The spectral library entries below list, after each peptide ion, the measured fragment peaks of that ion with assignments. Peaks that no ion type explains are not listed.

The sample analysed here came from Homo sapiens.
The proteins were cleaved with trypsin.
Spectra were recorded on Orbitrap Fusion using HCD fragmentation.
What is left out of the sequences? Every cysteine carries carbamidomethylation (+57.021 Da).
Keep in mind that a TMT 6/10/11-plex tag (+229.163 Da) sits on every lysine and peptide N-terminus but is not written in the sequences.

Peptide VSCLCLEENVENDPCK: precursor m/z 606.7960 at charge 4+
133.043	45	imm(C(cam))
186.123	11	internal NV-CO
213.088	4	internal DP
214.118	7	internal NV
215.139	8	internal LE-CO
226.082	14	internal EN-H2O
230.170	35	tag ion
241.082	9	internal EE-H2O
243.134	15	internal LE
244.093	9	internal EN
246.127	7	internal CL-CO
259.092	8	internal EE
274.122	4	internal CL
301.243	5	a1
317.183	55	y3²⁺
329.238	10	b1
343.161	4	internal ENV
355.122	11	internal EEN-H2O
373.132	6	internal EEN
376.275	60	y1
403.162	4	internal CLE
416.272	14	b2
536.305	56	y2
548.305	12	a3
576.300	71	b3
633.358	100	y3
661.392	15	a4
689.384	45	b4
748.385	6	y4
821.422	13	a5
849.416	43	b5
862.428	8	y5
962.499	13	b6
974.444	5	y6-NH3
991.478	9	y6
1091.539	11	b7
1220.591	4	b8
Est. probability: 99%

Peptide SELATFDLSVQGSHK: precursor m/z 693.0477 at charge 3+
120.080	95	imm(F)
230.170	83	tag ion
257.172	12	y2²⁺
263.102	10	internal FD
364.150	8	internal TFD
376.275	100	y1
384.221	11	y5-H2O²⁺
384.714	14	y5-NH3²⁺
446.243	15	b2
513.334	17	y2
559.328	20	b3
600.366	13	y3
630.363	39	b4
657.388	37	y4
713.403	14	b5-H2O
731.413	35	b5
767.434	7	y5-H2O
768.420	20	y5-NH3
785.445	15	y5
878.487	8	b6
884.512	7	y6
971.556	10	y7
993.505	64	b7
1106.593	9	b8
1175.614	16	b9-H2O
1193.620	8	b9
Est. probability: 99%

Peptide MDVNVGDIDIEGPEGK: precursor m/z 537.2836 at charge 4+
155.082	19	internal GP
157.097	3	internal VG
173.057	3	internal GD
187.073	4	internal EG
199.108	11	internal PE-CO
201.123	47	internal DI-CO
227.102	11	internal PE
229.119	32	internal DI
230.169	26	tag ion
243.133	3	internal IE
266.114	4	internal EGP-H2O
272.125	6	internal VGD
284.124	3	internal EGP
286.139	9	internal GDI
321.195	14	y4-H2O²⁺
330.200	28	y4²⁺
344.145	8	internal DID
361.210	8	b1
376.275	19	y1
401.166	19	internal GDID
433.297	87	y2
476.238	83	b2
544.328	24	y3-H2O
547.314	8	a3
562.340	46	y3
575.306	49	b3
659.392	27	y4
661.357	13	a4
689.348	100	b4
716.413	50	y5
760.421	4	a5
788.419	10	b5
827.449	15	y6-H2O
845.456	25	y6
943.442	9	b7-NH3
960.459	25	b7
1073.564	3	p²⁺
1188.572	10	b9
Est. probability: 99%